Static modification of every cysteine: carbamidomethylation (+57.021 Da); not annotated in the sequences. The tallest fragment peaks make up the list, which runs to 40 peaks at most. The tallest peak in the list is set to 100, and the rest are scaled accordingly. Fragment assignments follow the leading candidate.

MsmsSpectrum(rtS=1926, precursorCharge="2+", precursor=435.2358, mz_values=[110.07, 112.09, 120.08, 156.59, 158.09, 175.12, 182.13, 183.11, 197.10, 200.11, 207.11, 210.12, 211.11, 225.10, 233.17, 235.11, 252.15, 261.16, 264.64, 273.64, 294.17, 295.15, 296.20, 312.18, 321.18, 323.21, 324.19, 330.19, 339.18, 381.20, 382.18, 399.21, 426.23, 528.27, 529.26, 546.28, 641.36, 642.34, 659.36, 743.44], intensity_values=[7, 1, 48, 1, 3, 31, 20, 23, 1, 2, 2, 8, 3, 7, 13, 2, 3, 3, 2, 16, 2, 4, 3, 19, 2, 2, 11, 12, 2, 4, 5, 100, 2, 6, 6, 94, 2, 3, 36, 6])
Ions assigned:
| m/z | ion |
|---|---|
| 175.12 | y1 |
| 312.18 | y2 |
| 399.21 | y3 |
| 546.28 | y4 |
| 273.64 | y4^2+ |
| 659.36 | y5 |
| 330.19 | y5^2+ |
| 211.11 | b2 |
| 324.19 | b3 |
| 158.09 | y1-NH3 |
| 294.17 | y2-H2O |
| 295.15 | y2-NH3 |
| 381.20 | y3-H2O |
| 382.18 | y3-NH3 |
| 528.27 | y4-H2O |
| 529.26 | y4-NH3 |
| 264.64 | y4-H2O^2+ |
| 641.36 | y5-H2O |
| 642.34 | y5-NH3 |
| 321.18 | y5-H2O^2+ |
| 339.18 | b6-H2O^2+ |
| 183.11 | a2 |
| 296.20 | a3 |
| 426.23 | p-H2O^2+ |
| 197.10 | internal SH-CO |
| 207.11 | internal FS-CO |
| 225.10 | internal SH |
| 233.17 | internal LF-CO |
| 235.11 | internal FS |
| 261.16 | internal LF |
| 110.07 | Imm-H |
| 112.09 | Imm-R-NH3 |
| 120.08 | Imm-F |
Best match: (pyro)-QVLFSHR
Match confidence: confident, 99%
Formula: C40H60N12O10 | Calculated mass: 868.4555 Da | Precursor mass error: +1.7 ppm | Source protein: Actin-related protein 2/3 complex subunit 2 (ARPC2, O15144) | Residues: 197-203 | Precursor neutral mass: 868.457 Da

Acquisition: Sampled organism(s): Homo sapiens. The experiment used HCD for fragmentation.